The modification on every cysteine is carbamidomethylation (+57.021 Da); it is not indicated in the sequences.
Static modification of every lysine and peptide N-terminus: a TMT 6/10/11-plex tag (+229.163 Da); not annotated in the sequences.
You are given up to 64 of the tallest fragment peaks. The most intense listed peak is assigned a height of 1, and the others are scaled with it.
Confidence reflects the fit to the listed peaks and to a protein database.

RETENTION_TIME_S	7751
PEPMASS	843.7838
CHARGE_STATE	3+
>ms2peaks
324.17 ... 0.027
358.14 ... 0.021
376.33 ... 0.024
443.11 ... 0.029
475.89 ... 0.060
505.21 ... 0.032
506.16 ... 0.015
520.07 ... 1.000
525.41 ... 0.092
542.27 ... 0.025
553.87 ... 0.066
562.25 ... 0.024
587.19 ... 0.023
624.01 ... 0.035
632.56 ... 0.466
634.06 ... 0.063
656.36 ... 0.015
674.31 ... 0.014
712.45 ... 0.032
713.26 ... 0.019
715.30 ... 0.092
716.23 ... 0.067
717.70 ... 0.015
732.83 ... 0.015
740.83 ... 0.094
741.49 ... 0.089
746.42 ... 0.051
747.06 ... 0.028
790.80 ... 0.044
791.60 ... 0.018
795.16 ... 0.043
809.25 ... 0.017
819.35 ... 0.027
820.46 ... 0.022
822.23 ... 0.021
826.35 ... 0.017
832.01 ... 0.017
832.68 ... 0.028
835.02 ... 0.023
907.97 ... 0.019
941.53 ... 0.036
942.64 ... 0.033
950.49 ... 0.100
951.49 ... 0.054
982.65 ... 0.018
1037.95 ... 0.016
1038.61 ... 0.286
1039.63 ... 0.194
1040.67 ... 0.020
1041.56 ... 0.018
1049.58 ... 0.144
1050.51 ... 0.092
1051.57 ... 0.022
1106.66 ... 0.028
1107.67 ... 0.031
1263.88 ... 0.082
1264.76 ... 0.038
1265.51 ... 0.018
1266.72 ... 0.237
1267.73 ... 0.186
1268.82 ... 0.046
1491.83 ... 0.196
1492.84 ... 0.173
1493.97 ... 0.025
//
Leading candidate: DLESYIVGCPQPPEPIEK
Estimated probability: 99%
PTMs: only the fixed ones | Monoisotopic mass: 2528.3238 Da | Mass error: +2.3 ppm | Bond coverage: 10 of 17 | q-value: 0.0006 | Protein match: Small ribosomal subunit protein uS2 (PAPYR_6278, A0ABQ8UFG5) | Protein's organism: Paratrimastix pyriformis | Neutral mass: 2528.330 Da | Stretches of unproven order: D1-E3, S4-I6, P10-Q11, P13-E14, P15-I16
Peak assignments: [(520.07, "y7^2"), (632.56, "y9^2"), (1038.61, "y7"), (1266.72, "b9"), (1491.83, "b11"), (1039.63, "y7 iso1"), (1267.73, "b9 iso1"), (1492.84, "b11 iso1"), (1049.58, "b7"), (950.49, "b6"), (740.83, "y11^2"), (525.41, "b7^2"), (1050.51, "b7 iso1"), (715.30, "y4"), (1263.88, "y9"), (634.06, "b9^2"), (951.49, "b6 iso1"), (746.42, "b11^2"), (795.16, "b12^2"), (1264.76, "y9 iso1"), (941.53, "y6"), (712.45, "y10^2"), (505.21, "y2"), (1106.66, "b8"), (819.35, "b5-H2O"), (376.33, "y1"), (587.19, "b3")]

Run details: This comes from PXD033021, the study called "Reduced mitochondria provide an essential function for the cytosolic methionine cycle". Biological source: Paratrimastix pyriformis. Sample conditions: material: cells; tmt channels: differential centrifugation subcellular fractions (LOPIT). Proteins were proteolysed with trypsin. Which instrument and fragmentation? Orbitrap Fusion and CID. Low-resolution MS/MS; allow 0.5 m/z on fragment masses.